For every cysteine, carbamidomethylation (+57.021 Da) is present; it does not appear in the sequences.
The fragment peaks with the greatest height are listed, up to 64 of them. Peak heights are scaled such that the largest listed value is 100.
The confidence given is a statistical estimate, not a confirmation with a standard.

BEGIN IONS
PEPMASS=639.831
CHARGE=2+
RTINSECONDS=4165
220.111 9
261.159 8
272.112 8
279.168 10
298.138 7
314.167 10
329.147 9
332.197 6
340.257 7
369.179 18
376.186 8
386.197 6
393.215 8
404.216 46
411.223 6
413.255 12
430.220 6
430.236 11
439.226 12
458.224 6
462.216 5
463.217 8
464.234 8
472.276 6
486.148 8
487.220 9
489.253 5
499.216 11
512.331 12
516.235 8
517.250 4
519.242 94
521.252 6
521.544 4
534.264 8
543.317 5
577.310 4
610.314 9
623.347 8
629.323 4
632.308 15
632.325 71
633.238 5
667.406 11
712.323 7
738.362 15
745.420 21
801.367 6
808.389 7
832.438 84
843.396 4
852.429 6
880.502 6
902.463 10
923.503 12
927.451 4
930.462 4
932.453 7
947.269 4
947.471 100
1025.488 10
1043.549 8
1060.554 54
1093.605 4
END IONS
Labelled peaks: 261.159: int(FI), 332.197: b3, 376.186: int(FID), 404.216: y4, 463.217: int(FIDS), 519.242: y5, 534.264: b5, 629.323: b6-H2O, 632.325: y6, 745.420: y7, 832.438: y8, 947.471: y9, 1060.554: y10
Peptide: AFIDSILN[+0.9840]GEAK, probability 0.99
Molecular formula: C57H91N13O20; Calculated mass: 1277.6503 Da; Explained intensity: 56%; Backbone bonds with an ion: 7 of 11; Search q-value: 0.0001; Protein match: Molybdate transport system ATP-binding protein (SAMN05444388_10432, A0A1M5M387); Residues: 16-27; Protein's organism: Flavobacterium johnsoniae; Observed mass: 1277.647 Da; Stretches of unproven order: A1-F2, G9-K12

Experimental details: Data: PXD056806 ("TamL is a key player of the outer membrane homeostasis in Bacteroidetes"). The sample was prepared from Flavobacterium johnsoniae. Conditions of this sample: medium: CYE medium. Enzyme used for proteolysis: trypsin. Instrument: timsTOF Pro.